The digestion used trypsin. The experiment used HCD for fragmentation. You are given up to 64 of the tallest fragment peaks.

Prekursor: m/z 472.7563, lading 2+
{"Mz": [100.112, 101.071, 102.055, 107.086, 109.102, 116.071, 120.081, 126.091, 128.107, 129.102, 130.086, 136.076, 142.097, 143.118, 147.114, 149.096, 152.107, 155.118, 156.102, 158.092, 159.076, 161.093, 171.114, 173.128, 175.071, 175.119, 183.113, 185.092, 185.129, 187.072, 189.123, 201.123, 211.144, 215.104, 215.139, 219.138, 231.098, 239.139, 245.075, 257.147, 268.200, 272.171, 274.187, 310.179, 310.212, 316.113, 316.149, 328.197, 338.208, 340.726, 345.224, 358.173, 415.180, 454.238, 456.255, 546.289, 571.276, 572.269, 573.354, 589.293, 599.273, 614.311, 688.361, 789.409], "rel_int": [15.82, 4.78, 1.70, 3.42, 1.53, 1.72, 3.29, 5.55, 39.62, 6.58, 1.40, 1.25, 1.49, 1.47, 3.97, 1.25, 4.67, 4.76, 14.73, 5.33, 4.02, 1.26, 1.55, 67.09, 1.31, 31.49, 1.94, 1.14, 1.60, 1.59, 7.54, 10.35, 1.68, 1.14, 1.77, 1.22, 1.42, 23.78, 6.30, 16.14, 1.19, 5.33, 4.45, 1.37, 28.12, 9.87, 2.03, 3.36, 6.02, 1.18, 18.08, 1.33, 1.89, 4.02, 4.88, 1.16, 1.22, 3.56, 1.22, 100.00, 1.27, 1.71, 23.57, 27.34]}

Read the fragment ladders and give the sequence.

Precursor m/z = 472.7563, charge = 2+, neutral mass = 943.498 Da.

From a start of water plus a proton (19.018), the y ions read from the C-terminal end:
y1 175.119: +156.101 = R
y2 274.187: +99.068 = V
y3 345.224: +71.037 = A
y5 589.293: +244.069 = a gap, perhaps D + E, or M(+15.99) + P
y6 688.361: +99.068 = V
y7 789.409: +101.048 = T
MH+ exceeds the last y ion by 155.10, corresponding to L/I with the terminal +42.01

Starting from a proton (1.007), the b series reads from the N-terminus:
b1 156.102: +155.095 = L/I with the terminal +42.01
b2 257.147: +101.045 = T

Sequence with mass gaps: (ac)-LTV<244.069>AVR. Leu and Ile weigh the same, so both are written L.

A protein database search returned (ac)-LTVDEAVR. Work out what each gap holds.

244.069: DE, 244.070 by calculation
The whole peptide comes to 943.497 Da, against 943.498 measured.

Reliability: 99%
Identified fragments:
102.055: immonium E
128.107: a1
143.118: int. AV-CO
156.102: b1
158.092: y1-NH3
171.114: int. AV
173.128: int. TV-CO
175.119: y1
183.113: int. TV-H2O
201.123: int. TV
215.104: int. VD
239.139: b2-H2O
245.075: int. DE
257.147: b2
274.187: y2
316.113: int. DEA
316.149: int. TVD
328.197: y3-NH3
338.208: b3-H2O
345.224: y3
415.180: int. VDEA
456.255: y4-H2O
572.269: y5-NH3
589.293: y5
688.361: y6
789.409: y7